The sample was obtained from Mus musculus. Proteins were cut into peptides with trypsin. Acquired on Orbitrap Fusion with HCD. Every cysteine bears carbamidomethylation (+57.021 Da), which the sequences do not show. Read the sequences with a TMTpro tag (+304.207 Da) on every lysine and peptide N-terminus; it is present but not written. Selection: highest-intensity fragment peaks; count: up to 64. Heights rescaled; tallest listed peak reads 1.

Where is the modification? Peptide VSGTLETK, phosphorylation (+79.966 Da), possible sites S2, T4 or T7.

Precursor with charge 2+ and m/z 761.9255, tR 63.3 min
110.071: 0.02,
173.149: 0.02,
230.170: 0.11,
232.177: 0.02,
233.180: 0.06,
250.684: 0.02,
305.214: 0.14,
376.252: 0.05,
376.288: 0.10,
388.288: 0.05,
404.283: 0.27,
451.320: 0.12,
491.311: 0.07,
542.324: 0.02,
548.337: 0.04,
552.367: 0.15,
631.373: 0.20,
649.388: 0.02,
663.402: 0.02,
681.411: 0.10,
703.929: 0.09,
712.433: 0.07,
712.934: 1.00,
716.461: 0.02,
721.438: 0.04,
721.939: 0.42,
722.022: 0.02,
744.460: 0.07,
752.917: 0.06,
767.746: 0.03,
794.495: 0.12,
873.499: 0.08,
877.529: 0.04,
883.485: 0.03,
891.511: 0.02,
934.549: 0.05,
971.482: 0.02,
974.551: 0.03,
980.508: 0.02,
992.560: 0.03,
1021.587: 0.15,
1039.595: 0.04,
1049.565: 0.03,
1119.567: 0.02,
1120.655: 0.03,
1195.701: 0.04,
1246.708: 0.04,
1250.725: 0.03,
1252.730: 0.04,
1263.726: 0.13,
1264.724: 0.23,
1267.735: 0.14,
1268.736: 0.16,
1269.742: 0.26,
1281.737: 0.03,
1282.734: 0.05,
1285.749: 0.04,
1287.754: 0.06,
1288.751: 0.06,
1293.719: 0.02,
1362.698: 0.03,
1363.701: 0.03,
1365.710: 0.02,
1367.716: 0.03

ion(s): b2 at 491.311 and b3 at 548.337 | fits: T4 | does not fit: S2. Putting the modification on T4 matches y2 at 552.367, y3 at 681.411 and y4 at 794.495; putting it on T7 does not. Answer: T4 (VSGT(+79.97)LETK).

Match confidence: 99%
Fragment assignments:
mz,ion
305.214,whole tag
376.288,a1
404.283,b1
451.320,y1
491.311,b2
548.337,b3
552.367,y2
631.373,b4-H3PO4
663.402,y3-H2O
681.411,y3
712.934,parent-H3PO4++
744.460,b5-H3PO4
752.917,parent-H2O++
794.495,y4
873.499,b6-H3PO4
877.529,y5-H3PO4
934.549,y6-H3PO4
971.482,b6
974.551,b7-H3PO4
1021.587,y7-H3PO4
1119.567,y7